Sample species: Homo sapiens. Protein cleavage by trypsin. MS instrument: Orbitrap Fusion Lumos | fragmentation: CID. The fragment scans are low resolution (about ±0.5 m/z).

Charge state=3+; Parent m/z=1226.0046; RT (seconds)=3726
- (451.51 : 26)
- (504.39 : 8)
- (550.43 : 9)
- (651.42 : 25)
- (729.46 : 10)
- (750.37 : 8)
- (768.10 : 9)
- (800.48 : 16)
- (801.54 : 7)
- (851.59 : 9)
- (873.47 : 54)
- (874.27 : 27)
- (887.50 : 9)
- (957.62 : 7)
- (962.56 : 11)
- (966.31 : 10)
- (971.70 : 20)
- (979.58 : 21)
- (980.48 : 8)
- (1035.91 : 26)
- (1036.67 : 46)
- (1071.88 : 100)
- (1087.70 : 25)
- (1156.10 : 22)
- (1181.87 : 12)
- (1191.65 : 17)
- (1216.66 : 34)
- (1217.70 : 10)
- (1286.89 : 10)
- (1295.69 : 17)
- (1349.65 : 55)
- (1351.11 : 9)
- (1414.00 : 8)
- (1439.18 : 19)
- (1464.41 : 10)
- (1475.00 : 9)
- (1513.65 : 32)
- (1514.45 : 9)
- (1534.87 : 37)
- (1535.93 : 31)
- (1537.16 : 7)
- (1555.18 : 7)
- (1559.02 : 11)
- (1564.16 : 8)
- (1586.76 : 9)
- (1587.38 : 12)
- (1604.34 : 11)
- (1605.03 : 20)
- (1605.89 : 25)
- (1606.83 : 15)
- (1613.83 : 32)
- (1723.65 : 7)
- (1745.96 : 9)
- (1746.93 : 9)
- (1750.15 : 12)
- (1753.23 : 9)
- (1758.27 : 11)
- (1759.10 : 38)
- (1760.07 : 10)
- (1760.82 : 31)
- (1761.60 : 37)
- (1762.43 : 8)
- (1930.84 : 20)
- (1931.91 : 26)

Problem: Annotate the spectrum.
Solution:
  550.43 y2
  651.42 y3
  851.59 y5
  979.58 y6
  1295.69 y9
  1534.87 y12
  768.10 y12 2+
  1605.89 y13
  966.31 y16 2+
  1439.18 y22 2+
  1586.76 y26 2+
  504.39 b2
  729.46 b5
  800.48 b6
  887.50 b7
  1087.70 b9
  1216.66 b10
  1745.96 b12
  873.47 b12 2+
  971.70 b14 2+
  1035.91 b15 2+
  1071.88 b16 2+
  1156.10 b18 2+
  1349.65 b22 2+
  1513.65 b25 2+
  1564.16 b26 2+
  1613.83 b27 2+
  1604.34 b27-H2O 2+
  962.56 y6-NH3 or b14-H2O 2+
  801.54 b6 iso1
  980.48 y6 iso1
  1217.70 b10 iso1
  1535.93 y12 iso1
  1606.83 y13 iso1
  1746.93 b12 iso1

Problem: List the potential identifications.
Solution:
1. (tmtpro)-AQGPAASAEEPK(tmtpro)PVEAPAANSDQTVTVK(tmtpro) (almost certain)

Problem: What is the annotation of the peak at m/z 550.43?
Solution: Peak m/z 550.43 -> y2: the last 2 residues (VK), charge 1+.